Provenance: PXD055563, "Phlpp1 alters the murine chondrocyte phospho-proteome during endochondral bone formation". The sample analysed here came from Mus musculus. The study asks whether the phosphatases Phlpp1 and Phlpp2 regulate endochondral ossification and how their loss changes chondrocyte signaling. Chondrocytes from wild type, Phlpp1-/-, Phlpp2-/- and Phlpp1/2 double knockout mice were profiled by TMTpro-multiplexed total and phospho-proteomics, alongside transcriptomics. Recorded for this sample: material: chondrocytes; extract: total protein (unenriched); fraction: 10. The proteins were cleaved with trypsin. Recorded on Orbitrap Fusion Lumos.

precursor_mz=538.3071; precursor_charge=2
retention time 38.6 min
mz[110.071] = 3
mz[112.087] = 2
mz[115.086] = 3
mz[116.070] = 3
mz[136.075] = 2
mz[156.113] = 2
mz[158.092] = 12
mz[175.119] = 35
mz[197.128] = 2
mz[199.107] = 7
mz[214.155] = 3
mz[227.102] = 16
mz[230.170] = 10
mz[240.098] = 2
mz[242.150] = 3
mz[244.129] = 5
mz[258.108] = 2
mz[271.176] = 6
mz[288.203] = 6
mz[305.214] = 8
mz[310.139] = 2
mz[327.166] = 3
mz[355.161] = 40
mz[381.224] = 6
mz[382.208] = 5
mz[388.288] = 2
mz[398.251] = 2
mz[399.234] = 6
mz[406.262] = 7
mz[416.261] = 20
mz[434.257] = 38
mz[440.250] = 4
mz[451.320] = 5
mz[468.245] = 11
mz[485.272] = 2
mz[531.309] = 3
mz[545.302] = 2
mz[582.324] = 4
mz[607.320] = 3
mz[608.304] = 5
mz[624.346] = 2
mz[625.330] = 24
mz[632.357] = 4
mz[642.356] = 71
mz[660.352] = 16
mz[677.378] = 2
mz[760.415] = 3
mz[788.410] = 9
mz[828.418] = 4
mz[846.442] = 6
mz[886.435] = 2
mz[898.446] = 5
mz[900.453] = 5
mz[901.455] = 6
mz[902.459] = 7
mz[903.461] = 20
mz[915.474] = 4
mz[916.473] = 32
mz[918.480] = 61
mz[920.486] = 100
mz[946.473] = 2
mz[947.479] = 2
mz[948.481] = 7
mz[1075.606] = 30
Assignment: [+304.2071]-EPEAGLR, leaning
Measured neutral mass: 1074.600 Da
Explained peaks:
m/z 112.087: imm(R-NH3)
m/z 158.092: y1-NH3
m/z 175.119: y1
m/z 240.098: int(EAG-H2O)
m/z 242.150: int(AGL)
m/z 258.108: int(EAG)
m/z 271.176: y2-NH3
m/z 288.203: y2
m/z 305.214: tag ion
m/z 355.161: int(PEAG)
m/z 398.251: y4-H2O
m/z 399.234: y4-NH3
m/z 406.262: a1
m/z 416.261: y4
m/z 434.257: b1
m/z 468.245: int(PEAGL)
m/z 531.309: b2
m/z 545.302: y5
m/z 624.346: y6-H2O
m/z 625.330: y6-NH3
m/z 632.357: a3
m/z 642.356: y6
m/z 660.352: b3
m/z 760.415: a5
m/z 788.410: b5
m/z 1075.606: precursor